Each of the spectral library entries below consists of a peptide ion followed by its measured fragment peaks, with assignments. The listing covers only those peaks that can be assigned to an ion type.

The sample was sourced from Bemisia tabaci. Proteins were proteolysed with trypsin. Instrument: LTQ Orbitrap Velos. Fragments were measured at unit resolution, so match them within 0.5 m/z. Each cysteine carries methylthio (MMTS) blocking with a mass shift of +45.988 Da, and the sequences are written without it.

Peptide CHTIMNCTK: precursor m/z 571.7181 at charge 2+
287.3	13	b2
388.4	3	b3
488.2	2	y8-H2O++
497.5	2	y8++
562.8	100	p-H2O++
642.2	4	y5
755.3	8	y6
756.3	2	y6 isotope
838.3	4	y7-H2O
856.3	23	y7
857.3	6	y7 isotope
Match confidence: 99%

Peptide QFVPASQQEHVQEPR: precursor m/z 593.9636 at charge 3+
272.4	13	y2 or b5++
469.5	97	y12+++
529.4	3	y4
588.0	16	p-H2O+++
619.5	6	y10++
654.9	6	y11++
703.5	100	y12++
746.0	39	b13-H2O++
753.1	22	y13++
Match confidence: 99%

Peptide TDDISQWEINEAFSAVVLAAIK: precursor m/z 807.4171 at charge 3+
331.5	12	y3
402.4	37	y4
445.4	18	b4
515.4	27	y5
614.4	58	y6
615.4	19	y6 isotope
660.3	22	b6
666.5	39	b11++
701.7	23	b12++
713.5	74	y7
714.5	25	y7 isotope
723.7	17	y14++
775.5	19	b13++
784.5	53	y8
785.6	20	y8 isotope
788.1	28	y15++
828.4	15	b7-H2O
845.5	66	b15-H2O++
854.6	16	b15++ or y9-NH3
871.5	100	y9
872.5	42	y9 isotope
881.2	47	y16++
904.1	63	b16++
953.5	74	b17++
958.4	12	b8-NH3
975.3	22	b8
988.7	47	y18++
1000.6	16	y10-H2O
1010.1	42	b18++
1018.5	58	y10
1019.5	41	y10 isotope
1071.5	12	b9-NH3
1081.2	42	b20++
1088.4	38	b9
1137.7	48	b21++
1402.4	18	b12
Match confidence: 99%